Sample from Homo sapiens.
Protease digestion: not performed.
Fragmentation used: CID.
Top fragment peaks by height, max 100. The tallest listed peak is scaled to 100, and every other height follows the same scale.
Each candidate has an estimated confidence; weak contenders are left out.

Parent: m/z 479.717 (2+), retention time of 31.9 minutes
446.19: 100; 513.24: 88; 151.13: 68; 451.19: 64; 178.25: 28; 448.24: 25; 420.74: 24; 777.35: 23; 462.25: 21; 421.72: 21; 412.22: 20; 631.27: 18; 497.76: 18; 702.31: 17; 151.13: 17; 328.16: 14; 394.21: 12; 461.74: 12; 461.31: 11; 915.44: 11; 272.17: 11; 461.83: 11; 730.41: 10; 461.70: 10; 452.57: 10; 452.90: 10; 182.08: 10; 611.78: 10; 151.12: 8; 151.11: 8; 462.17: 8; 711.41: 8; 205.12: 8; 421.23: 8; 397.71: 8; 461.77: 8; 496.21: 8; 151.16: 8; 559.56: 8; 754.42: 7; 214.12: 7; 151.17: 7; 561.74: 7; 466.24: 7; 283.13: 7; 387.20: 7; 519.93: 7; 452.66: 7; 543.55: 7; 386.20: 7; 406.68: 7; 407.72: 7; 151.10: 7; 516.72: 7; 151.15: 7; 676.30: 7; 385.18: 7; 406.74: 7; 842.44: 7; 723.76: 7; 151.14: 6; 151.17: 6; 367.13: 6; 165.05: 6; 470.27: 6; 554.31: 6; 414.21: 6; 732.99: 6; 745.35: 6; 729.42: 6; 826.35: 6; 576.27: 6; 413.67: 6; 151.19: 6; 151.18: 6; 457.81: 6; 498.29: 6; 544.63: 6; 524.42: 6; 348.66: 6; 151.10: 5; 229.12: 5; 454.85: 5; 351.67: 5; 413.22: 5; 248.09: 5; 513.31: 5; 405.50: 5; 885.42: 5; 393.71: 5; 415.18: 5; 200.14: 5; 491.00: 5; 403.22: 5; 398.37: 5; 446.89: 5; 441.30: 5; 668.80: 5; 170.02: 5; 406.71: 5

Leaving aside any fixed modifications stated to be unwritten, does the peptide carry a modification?
The answer is no.

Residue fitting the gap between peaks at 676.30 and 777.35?
The distance between the peaks is 101.05, which fits the residue mass of threonine (T), 101.05.

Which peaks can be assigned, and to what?
182.08	y1
283.13	y2
328.16	b4
385.18	b5
446.19	y3
496.21	b6-NH3
513.24	b6
631.27	y5
676.30	b7
702.31	y6
777.35	b8

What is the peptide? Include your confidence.
GAQAGQYTY
Match probability: 0.99